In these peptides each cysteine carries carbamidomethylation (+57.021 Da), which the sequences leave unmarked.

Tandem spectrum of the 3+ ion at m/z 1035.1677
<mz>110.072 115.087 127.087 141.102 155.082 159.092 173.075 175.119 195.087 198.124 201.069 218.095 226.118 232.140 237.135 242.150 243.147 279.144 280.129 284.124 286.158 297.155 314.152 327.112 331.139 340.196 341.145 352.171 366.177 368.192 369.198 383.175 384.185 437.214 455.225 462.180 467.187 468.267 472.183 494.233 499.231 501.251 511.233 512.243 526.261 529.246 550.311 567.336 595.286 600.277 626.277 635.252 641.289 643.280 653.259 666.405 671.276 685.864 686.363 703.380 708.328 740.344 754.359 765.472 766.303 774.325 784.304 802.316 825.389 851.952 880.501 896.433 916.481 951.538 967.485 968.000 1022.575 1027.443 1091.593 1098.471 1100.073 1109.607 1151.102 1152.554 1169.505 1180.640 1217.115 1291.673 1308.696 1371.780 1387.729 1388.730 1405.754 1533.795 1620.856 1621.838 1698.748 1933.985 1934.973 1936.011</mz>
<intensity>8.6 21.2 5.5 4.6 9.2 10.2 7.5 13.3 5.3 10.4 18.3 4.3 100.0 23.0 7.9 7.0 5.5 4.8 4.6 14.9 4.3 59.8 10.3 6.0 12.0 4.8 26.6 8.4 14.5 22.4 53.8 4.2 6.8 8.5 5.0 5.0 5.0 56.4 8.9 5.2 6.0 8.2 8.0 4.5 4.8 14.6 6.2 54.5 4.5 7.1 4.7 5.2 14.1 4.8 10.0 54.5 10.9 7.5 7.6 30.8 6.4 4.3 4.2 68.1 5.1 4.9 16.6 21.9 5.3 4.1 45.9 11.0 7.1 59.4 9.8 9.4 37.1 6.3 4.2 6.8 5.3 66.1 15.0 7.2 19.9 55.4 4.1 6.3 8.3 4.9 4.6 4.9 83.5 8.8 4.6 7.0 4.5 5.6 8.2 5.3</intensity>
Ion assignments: 175.119 -> y(1) +R, 232.140 -> y(2) +G, 369.198 -> y(3) +H, 468.267 -> y(4) +V, 567.336 -> y(5) +V, 666.405 -> y(6) +V, 765.472 -> y(7) +V, 880.501 -> y(8) +D, 951.538 -> y(9) +A, 1022.575 -> y(10) +A, 1109.607 -> y(11) +S, 1180.640 -> y(12) +A, 1308.696 -> y(13) +Q, 1405.754 -> y(14) +P, 703.380 -> y(14)^2+, 1620.856 -> y(17) +SGA, 284.124 -> b(3) +PAD, 352.171 -> y(3)-17, 550.311 -> y(5)-17, 1091.593 -> y(11)-18, 1291.673 -> y(13)-17, 1388.730 -> y(14)-17, 141.102 -> a(2), 195.087 -> HG internal, 198.124 -> PQ-28 internal, 226.118 -> PQ internal, 237.135 -> VH internal, 297.155 -> PQA internal, 331.139 -> SGW internal, 368.192 -> PQAA internal, 384.185 -> PQAS internal, 455.225 -> PQASA internal, 462.180 -> SGWM internal, 526.261 -> PQASAA internal, 110.072 -> immonium H, 159.092 -> immonium W
Top candidate: PADSGWMPQAAPCLSGAPQASAADVVVVHGR picked at isotope +1
Confidence in the match: 0.90
Competing matches: none found
Modified residues: only the fixed ones; Intensity explained: 66%; Bond coverage: 16 of 30; Stretches of unproven order: P1-D3, S4-L14, S15-A17

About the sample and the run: The specimen is from Homo sapiens. MS2 fragmentation method: HCD.